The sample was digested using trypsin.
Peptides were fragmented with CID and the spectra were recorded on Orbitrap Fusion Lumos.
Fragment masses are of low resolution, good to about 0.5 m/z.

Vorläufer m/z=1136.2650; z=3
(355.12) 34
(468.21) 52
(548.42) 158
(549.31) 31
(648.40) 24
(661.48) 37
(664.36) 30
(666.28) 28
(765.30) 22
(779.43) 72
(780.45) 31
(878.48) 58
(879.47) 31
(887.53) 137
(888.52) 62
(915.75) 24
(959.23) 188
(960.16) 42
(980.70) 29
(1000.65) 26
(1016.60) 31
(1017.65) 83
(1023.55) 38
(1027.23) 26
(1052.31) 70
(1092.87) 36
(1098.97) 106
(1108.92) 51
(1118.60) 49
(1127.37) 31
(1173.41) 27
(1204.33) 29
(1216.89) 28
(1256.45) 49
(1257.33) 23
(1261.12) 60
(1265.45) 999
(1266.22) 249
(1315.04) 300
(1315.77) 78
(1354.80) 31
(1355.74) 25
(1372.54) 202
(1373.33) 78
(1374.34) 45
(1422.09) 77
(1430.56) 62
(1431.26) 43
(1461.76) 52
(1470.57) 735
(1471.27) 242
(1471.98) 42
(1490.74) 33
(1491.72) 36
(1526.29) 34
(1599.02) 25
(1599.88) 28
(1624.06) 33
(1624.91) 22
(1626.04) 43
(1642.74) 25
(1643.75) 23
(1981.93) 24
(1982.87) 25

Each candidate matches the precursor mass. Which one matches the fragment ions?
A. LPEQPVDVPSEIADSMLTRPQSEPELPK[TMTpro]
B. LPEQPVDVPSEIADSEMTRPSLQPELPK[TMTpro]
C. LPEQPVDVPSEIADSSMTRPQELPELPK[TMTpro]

LPEQPVDVPSEIADSSMTRPQELPELPK[TMTpro], choice C. Matched fragment ions of the b and y series: 24 for A, 24 for B and 29 for C.

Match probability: 0.99
Matched peaks: 548.42 y2, 661.48 y3, 887.53 y5, 1000.65 y6, 1354.80 y9, 959.23 y14²⁺, 1016.60 y15²⁺, 1052.31 y16²⁺, 1216.89 y19²⁺, 1265.45 y20²⁺, 1315.04 y21²⁺, 1372.54 y22²⁺, 1470.57 y24²⁺, 1599.02 y26²⁺, 1098.97 y27³⁺, 468.21 b4, 664.36 b6, 779.43 b7, 878.48 b8, 1490.74 b14, 1027.23 b19²⁺, 1204.33 b22²⁺, 549.31 y2 M+1, 879.47 b8 M+1, 888.52 y5 M+1, 1355.74 y9 M+1, 1491.72 b14 M+1